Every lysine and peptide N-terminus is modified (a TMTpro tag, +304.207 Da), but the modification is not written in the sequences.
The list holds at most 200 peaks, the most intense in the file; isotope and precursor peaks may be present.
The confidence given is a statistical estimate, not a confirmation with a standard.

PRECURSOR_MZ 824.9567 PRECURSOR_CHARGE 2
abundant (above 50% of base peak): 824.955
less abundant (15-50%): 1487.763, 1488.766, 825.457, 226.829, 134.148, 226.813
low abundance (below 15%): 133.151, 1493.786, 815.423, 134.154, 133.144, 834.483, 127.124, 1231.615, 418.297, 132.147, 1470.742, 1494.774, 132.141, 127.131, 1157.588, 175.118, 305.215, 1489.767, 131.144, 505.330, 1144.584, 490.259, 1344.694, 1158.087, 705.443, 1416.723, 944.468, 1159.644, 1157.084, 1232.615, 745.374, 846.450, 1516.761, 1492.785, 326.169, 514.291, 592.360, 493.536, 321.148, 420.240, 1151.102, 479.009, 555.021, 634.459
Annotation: 175.12 (y1+), 490.26 (y4+), 815.42 (y7+), 944.47 (y8+), 1144.58 (y10+), 1231.62 (y11+), 418.30 (b1+), 505.33 (b2+), 592.36 (b3+), 705.44 (b4+), 834.48 (b5+), 1159.64 (b8+), 824.96 (precursor++), 326.17 (internal EPV), 305.22 (whole tag), 127.12 (reporter ion), 127.13 (reporter ion), 131.14 (reporter ion), 132.14 (reporter ion), 132.15 (reporter ion), 133.14 (reporter ion), 133.15 (reporter ion), 134.15 (reporter ion), 134.15 (reporter ion), 825.46 (precursor++ isotope), 1232.62 (y11+ isotope)
Sequence: LSSLEPVEVSER - secure
Mods: only the fixed ones | Share of listed intensity explained: 64% | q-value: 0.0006 | Source protein: Fe-S oxidoreductase (Bd1940, Q6MLR6) | Position in protein: 231-242

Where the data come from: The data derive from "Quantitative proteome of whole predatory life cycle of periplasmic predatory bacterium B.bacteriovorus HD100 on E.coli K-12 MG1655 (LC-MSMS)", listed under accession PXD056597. Sampled organism(s): Bdellovibrio bacteriovorus HD100. Experimental condition: strain: HD100 and K-12 MG1655; material: cell pellet; genotype: wild type; medium: Ca/HEPES buffer. The enzyme used for digestion was trypsin. For these measurements the instrument was Orbitrap Fusion Lumos.